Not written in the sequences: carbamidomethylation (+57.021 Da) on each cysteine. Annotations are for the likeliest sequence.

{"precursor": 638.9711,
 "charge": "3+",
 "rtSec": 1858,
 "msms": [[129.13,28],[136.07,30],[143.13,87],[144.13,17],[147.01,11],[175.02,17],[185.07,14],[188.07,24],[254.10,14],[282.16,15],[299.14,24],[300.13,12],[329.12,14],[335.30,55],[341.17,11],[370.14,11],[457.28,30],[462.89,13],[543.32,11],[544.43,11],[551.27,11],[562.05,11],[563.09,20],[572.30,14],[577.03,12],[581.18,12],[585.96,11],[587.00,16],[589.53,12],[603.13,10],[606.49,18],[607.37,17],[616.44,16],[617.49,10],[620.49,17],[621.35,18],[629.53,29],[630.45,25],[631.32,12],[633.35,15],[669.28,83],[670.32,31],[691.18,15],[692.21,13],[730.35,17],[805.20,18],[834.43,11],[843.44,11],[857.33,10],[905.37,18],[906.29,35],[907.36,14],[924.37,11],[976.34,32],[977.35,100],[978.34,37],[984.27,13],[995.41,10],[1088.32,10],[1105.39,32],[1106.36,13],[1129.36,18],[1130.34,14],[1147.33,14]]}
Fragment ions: 175.02 y1 +R | 329.12 y3 +PG | 457.28 y4 +K | 572.30 y5 +D | 669.28 y6 +P | 335.30 y6^2 | 843.44 y16^2 | 984.27 b10 | 1147.33 b11 +Y | 581.18 b17^3 | 633.35 p-18^3 | 136.07 Y immonium | 670.32 y6 iso1
First choice: DNGDGTHTVSYVPDKPGR
Confidence: 90%
Next best: -
Calculated mass: 1913.8868 Da
Error: +2.5 ppm
Bonds covered: 8 of 17
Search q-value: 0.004
From protein: Calponin-homology (CH) domain-containing protein (A0A913WYH0)
Species: Exaiptasia diaphana
Residues whose order the peaks leave open: D1-N2, G3-S10, P16-G17

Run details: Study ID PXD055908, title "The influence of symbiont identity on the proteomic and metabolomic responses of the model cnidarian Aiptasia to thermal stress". The sample comes from Exaiptasia diaphana. Host fraction separated from symbionts by centrifugation, freeze-dried; proteins from metabolite-extraction pellet by filter-aided prep (SDC, reduction, alkylation, trypsin), C18 desalting; nanoLC C18 gradient, Orbitrap Fusion Lumos DDA top-20 HCD, ion-trap MS2. Recorded for this sample: material: host tissue fraction (symbionts removed). The proteins had been digested by trypsin. MS instrument: Orbitrap Fusion Lumos | fragmentation: HCD. Fragments were measured at unit resolution, so match them within 0.5 m/z.